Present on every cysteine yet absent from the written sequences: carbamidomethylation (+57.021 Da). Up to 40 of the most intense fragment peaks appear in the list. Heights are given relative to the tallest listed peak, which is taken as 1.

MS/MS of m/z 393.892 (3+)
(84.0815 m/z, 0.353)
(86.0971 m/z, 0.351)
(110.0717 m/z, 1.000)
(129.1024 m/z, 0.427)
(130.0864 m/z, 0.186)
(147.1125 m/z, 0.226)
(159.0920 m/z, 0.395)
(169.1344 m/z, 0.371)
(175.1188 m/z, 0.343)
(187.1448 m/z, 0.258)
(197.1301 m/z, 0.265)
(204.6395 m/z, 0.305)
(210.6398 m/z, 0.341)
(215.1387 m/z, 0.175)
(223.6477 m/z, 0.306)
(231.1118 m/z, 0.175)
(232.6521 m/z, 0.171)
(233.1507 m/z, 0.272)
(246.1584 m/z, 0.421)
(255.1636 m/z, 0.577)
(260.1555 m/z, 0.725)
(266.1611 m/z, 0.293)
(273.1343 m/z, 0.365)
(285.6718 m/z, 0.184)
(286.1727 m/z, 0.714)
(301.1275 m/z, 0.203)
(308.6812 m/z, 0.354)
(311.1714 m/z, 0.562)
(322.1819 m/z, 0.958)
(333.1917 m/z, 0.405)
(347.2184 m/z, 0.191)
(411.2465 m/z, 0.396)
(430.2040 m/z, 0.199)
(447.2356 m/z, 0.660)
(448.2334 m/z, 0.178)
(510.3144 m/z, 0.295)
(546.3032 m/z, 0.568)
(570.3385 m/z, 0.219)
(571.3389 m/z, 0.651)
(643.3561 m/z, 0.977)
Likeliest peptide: HKVATPVNWK [0.99]
Molecular formula: C55H86N16O13
Matched intensity: 60%
Taxon: Frankia alni
Neutral mass: 1178.654 Da
Order taken from the database: H1-K2, V3-T5
Interpreted peaks: 84.0815 [imm. K-NH3], 110.0717 [imm. H], 129.1024 [y1-H2O], 130.0864 [y1-NH3], 147.1125 [y1], 159.0920 [imm. W], 169.1344 [PV-CO internal], 197.1301 [PV internal], 260.1555 [b5-H2O++], 266.1611 [b2], 273.1343 [NW-CO internal], 301.1275 [NW internal], 308.6812 [b6-H2O++], 311.1714 [PVN internal], 322.1819 [y5++], 333.1917 [y2], 347.2184 [b3-H2O], 430.2040 [y3-NH3], 447.2356 [y3], 546.3032 [y4], 643.3561 [y5]

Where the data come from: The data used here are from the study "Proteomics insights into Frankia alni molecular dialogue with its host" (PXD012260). Sample: Frankia alni ACN14a. Sample details: strain: ACN14a. Proteolysis was carried out with trypsin. The experiment used Q Exactive as its mass spectrometer.